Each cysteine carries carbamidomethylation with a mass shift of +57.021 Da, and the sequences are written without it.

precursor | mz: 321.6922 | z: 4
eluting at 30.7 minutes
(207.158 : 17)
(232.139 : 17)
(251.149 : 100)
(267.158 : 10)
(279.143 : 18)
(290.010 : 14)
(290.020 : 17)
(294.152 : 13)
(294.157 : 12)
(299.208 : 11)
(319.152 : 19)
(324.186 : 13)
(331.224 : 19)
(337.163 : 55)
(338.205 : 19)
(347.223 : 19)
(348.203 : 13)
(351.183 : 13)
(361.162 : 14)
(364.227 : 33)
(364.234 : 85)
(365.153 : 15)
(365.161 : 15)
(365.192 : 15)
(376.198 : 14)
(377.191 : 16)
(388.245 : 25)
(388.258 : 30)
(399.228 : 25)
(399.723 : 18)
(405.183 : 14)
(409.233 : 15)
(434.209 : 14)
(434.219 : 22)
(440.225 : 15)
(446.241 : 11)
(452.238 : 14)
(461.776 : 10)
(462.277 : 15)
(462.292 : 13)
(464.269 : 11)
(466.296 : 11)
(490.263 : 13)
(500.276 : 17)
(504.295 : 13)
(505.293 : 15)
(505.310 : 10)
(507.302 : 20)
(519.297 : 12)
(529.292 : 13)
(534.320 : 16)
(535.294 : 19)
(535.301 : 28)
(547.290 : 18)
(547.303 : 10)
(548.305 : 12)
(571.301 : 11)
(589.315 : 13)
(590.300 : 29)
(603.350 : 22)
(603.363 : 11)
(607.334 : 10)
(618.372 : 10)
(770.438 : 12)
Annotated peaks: y4 (388.258) | b2 +LH (251.149) | b3 +I (364.234) | b6 +PAA (603.363) | b8++ +HG (399.228) | internal HGV (294.157) | internal AAHG (337.163) | internal HIP (348.203) | internal AHGV (365.192) | internal PAAHG (434.219)
Ranked matches: {"LHIPAAHGVGIAK": 0.85}
Mods: none; Mass error: -8.8 ppm; Bond coverage: 5 of 12; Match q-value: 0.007

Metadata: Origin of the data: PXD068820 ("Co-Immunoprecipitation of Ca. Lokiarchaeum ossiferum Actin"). Sampled organism(s): Candidatus Lokiarchaeum ossiferum. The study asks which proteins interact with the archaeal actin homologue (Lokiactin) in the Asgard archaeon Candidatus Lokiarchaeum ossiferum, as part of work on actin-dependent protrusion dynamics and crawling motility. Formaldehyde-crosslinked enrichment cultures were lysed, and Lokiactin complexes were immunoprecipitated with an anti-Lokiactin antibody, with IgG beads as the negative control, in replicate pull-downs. Recorded for this sample: material: formaldehyde-crosslinked cell lysate; treatment: anti-Lokiactin antibody pull-down; extract: immunoprecipitation, on-bead digest. Proteins were cut into peptides with trypsin. Run on timsTOF HT.